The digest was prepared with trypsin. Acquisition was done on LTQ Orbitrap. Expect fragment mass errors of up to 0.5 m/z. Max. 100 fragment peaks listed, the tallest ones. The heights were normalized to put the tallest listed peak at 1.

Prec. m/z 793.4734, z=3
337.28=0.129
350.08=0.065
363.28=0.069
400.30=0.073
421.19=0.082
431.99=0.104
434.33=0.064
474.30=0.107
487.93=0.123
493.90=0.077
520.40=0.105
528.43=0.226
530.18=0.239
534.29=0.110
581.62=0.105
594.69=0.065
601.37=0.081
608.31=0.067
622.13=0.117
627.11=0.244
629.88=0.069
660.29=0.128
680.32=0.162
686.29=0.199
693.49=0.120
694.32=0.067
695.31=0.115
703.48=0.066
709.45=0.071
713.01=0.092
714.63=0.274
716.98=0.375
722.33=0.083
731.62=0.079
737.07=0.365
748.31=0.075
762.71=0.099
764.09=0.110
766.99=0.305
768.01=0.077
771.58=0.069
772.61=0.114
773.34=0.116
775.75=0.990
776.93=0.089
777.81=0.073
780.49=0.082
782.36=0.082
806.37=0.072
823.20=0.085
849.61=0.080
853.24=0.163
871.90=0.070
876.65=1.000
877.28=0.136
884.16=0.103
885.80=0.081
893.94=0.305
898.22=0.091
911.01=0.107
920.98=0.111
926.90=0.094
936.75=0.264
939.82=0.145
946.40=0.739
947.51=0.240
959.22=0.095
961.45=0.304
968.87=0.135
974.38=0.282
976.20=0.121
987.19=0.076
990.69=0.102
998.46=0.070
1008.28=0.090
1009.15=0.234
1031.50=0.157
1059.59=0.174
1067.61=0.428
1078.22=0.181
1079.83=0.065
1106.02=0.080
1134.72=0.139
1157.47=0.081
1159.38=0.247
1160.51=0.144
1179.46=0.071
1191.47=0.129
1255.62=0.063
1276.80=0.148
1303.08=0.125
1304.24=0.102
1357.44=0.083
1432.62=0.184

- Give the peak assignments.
  748.31: y8
946.40: y10
876.65: y17++
961.45: y19++
1067.61: y21++
627.11: b6
853.24: b8
1191.47: b11
660.29: b12++
1432.62: b13
716.98: b13++
530.18: y6 or y11++
1059.59: b20++ or y11
947.51: y10 13C

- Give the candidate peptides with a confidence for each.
  * MILVGLPEKPLQIPTFALVGGGK (confident, 99%)

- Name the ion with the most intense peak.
  The m/z 876.65 peak is y17++, meaning the last 17 residues (PEKPLQIPTFALVGGGK), charge 2+.

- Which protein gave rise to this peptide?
  Cinnamyl alcohol dehydrogenase 7 (CAD7, Q0JA75), residues 293 to 315; it is shared, with other genes numbering 1.

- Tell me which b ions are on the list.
  b6, b8, b11, b12 and b13.